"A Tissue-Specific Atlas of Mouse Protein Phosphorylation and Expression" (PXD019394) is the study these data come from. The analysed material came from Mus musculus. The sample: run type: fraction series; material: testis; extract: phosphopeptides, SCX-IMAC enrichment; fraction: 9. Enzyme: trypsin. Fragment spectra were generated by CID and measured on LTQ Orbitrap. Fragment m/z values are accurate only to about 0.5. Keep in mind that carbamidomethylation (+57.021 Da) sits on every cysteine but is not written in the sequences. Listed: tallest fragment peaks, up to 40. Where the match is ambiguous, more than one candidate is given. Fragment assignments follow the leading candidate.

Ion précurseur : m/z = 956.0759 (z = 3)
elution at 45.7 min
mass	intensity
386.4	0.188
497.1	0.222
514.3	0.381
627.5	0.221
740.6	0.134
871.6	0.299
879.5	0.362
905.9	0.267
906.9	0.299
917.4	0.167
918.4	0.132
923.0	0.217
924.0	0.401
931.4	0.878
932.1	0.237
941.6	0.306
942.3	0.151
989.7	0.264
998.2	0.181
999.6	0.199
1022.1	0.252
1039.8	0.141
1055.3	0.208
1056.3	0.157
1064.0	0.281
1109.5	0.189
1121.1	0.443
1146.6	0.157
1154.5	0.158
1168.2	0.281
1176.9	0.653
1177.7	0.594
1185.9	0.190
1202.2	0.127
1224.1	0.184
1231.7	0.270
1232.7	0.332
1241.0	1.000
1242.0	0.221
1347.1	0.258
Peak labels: 386.4 y3 | 514.3 y4 | 627.5 y5 | 740.6 y6 | 871.6 y7 | 879.5 y16²⁺ | 905.9 b17²⁺ | 1064.0 b20²⁺ | 1109.5 b10 | 1168.2 b22-H2O²⁺ | 1176.9 b22²⁺ | 1202.2 y22²⁺ | 1241.0 b23²⁺
Interpretation: DCMGDMDGRAPGGACMQNAMLLQPNR
Posterior probability: 90%
Lower-ranked matches: none in contention
PTMs: only the fixed ones | Chemical formula: C111H184N38O39S6 | Precursor mass error: +5.3 ppm | Bonds covered: 8 of 25 | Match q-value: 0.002 | Protein match: ADP-ribosylhydrolase ARH1 (Adprh, P54923) | Protein positions: 94-119 | Order not shown by the fragments: D1-G4, D5-A10, P11-Q17, N18-A19, P24-R26